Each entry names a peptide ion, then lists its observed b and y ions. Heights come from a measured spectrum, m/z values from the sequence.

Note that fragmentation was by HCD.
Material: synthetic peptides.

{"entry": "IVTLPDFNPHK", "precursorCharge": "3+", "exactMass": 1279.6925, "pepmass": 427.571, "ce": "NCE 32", "mz_array": [147.1128,213.1598,284.1717,314.2074,321.6715,381.2245,427.7114,484.2534,495.2674,642.3358,757.3628,854.4155,967.4996], "intensity_array": [110,180,150,60,30,550,1000,50,70,360,390,960,50], "ion": ["y1","b2","y2","b3","y5^2","y3","y7^2","y8^2","y4","y5","y6","y7","y8"]}

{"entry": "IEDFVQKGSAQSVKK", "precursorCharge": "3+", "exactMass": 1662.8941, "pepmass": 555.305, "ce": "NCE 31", "mz_array": [147.1128,243.1339,275.2078,358.1609,374.2762,402.7323,461.3082,466.7798,505.2293,530.8091,580.3433,589.3668,653.8775,660.4039,711.3910,747.4359,775.9123,804.4574,932.5524,1060.6110], "intensity_array": [70,340,90,100,10,10,40,50,20,70,150,30,220,20,1000,30,760,180,80,40], "ion": ["y1","b2","y2","b3","y3","y8^2","y4","y9^2","b4","y10^2","y11^2","y5","y12^2","y6","y13^2","y7","y14^2","y8","y9","y10"]}

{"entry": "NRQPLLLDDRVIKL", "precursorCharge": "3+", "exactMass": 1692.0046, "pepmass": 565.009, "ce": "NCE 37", "mz_array": [132.1019,200.1086,248.6350,260.1969,271.1513,305.1770,314.7289,361.7190,372.2423,399.2099,496.2627,609.3467,611.3386,628.4504,660.8727,717.4148,722.4308,743.4774,781.4623,835.5148,858.5043,950.5418,971.5884,1065.5687,1084.6725], "intensity_array": [140,50,110,160,140,50,20,20,60,1000,10,430,380,40,170,150,270,120,210,20,190,160,170,40,90], "ion": ["y1","b3^2","b4^2","y2","b2","b5^2","y5^2","b6^2","y6^2","b3","b4","b5","b10^2","y5","b11^2","b12^2","b6","y6","b13^2","b7","y7","b8","y8","b9","y9"]}

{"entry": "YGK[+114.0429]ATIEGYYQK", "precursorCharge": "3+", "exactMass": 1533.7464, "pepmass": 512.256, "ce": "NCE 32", "mz_array": [147.1128,221.0921,275.1714,301.1526,318.1610,438.2347,439.2243,463.2299,501.2505,534.2671,601.2980,635.3148,657.8381,658.3195,686.3488,748.3988,787.3621,877.4414,900.4462,1001.4938,1072.5310], "intensity_array": [170,120,220,40,30,460,70,150,20,140,190,500,20,1000,20,200,890,20,120,70,80], "ion": ["y1","b2","y2","y4^2","b5^2","y3","b7^2","b3","y8^2","b4","y4","b5","y10^2","y5","y11^2","b6","y6","b7","y7","y8","y9"]}

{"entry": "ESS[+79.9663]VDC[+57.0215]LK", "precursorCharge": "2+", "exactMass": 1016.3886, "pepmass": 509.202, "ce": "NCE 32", "mz_array": [147.1128,217.0819,260.1969,420.2275,535.2545,634.3229,801.3212,888.3533], "intensity_array": [160,30,90,210,1000,140,40,10], "ion": ["y1","b2","y2","y3","y4","y5","y6","y7"]}

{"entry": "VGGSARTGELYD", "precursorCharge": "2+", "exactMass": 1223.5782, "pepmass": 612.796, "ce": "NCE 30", "mz_array": [134.0448,157.0972,214.1186,297.1081,408.2039,410.1922,464.7460,528.2889,546.2776,629.3365,686.3580,815.4006,853.4050,924.4421,928.4847,1011.4742,1068.4956,1091.5480,1125.5171], "intensity_array": [70,90,30,490,80,20,130,60,30,20,20,480,30,50,1000,30,130,50,220], "ion": ["y1","b2","b3","y2","b9^2","y3","b10^2","b6","b11^2","b7","b8","b9","y7","y8","b10","y9","y10","b11","y11"]}

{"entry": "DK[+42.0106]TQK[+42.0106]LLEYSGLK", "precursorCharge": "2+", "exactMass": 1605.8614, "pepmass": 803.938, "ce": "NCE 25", "mz_array": [147.1128,260.1969,286.1397,317.2183,387.1874,404.2504,515.2460,546.8186,567.3137,610.8479,661.3718,685.3515,696.3563,746.4245,798.4356,809.4404,911.5197,922.5244,1040.5623,1092.6299,1203.6256,1220.6885,1290.6576,1321.7362,1460.7632], "intensity_array": [120,40,880,170,490,300,130,20,460,120,380,440,640,130,300,760,160,850,130,690,150,500,30,1000,30], "ion": ["y1","y2","b2","y3","b3","y4","b4","y9^2","y5","y10^2","y11^2","b5","y6","y12^2","b6","y7","b7","y8","b8","y9","b9","y10","b10","y11","b12"]}

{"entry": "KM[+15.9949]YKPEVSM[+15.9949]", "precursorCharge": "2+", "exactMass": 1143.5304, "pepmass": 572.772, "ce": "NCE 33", "mz_array": [166.0532,253.0853,276.1376,352.1537,397.1993,439.2010,446.7335,490.2495,567.2960,578.2490,706.3440,793.3913,869.4073,892.4597,979.4918,1016.4427], "intensity_array": [745,1000,192,106,43,223,138,96,181,660,489,106,468,234,96,234], "ion": ["y1","y2","b2","y3","b6^2","b3","b7^2","b8^2","b4","y5","y6","b6","y7","b7","b8","y8"]}

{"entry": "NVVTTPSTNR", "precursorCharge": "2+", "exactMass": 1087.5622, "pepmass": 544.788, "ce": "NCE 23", "mz_array": [214.1186,313.1870,338.1747,414.2347,438.2327,487.7669,515.2824,574.2944,612.3351,675.3420,776.3897,875.4581], "intensity_array": [620,370,10,90,90,10,30,490,50,250,870,1000], "ion": ["b2","b3","y6^2","b4","y8^2","y9^2","b5","y5","b6","y6","y7","y8"]}

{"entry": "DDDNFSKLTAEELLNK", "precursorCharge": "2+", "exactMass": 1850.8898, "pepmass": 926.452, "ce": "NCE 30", "mz_array": [147.1128,231.0612,261.1557,346.0881,374.2398,460.1310,487.3239,579.8401,607.1995,616.3665,618.7726,623.3561,683.2939,694.2314,696.8903,739.8359,745.4091,753.9117,811.4252,816.4462,822.3264,868.9387,917.4938,935.4105,1030.5779,1036.4581,1107.4952,1158.6729,1236.5378,1245.7048,1365.5804,1392.7733,1478.6646], "intensity_array": [230,140,1000,160,440,340,240,30,340,170,70,40,130,110,70,20,140,170,190,180,50,110,450,210,330,90,50,120,50,200,90,20,30], "ion": ["y1","b2","y2","b3","y3","b4","y4","y10^2","b5","y5","b11^2","y11^2","b12^2","b6","y12^2","b13^2","y6","y13^2","y14^2","y7","b7","y15^2","y8","b8","y9","b9","b10","y10","b11","y11","b12","y12","b13"]}

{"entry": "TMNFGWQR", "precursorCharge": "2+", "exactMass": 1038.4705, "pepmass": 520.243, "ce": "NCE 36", "mz_array": [175.1190,233.0954,303.1775,347.1384,489.2568,546.2783,693.3467,807.3896,938.4301], "intensity_array": [170,170,70,60,120,470,400,1000,60], "ion": ["y1","b2","y2","b3","y3","y4","y5","y6","y7"]}

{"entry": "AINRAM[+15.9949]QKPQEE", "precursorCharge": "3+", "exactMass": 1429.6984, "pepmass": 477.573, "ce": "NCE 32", "mz_array": [148.0604,185.1284,228.1399,277.1030,405.1616,455.2725,465.2529,502.2144,526.3096,566.7744,577.8086,623.7959,630.3093,642.3299,673.3450,680.3379,758.3679,801.4036,929.4985], "intensity_array": [130,130,10,10,10,20,10,250,20,40,20,1000,40,10,20,140,20,30,10], "ion": ["y1","b2","b4^2","y2","y3","b4","b8^2","y4","b5","y9^2","b10^2","y10^2","y5","b11^2","b6","y11^2","y6","b7","b8"]}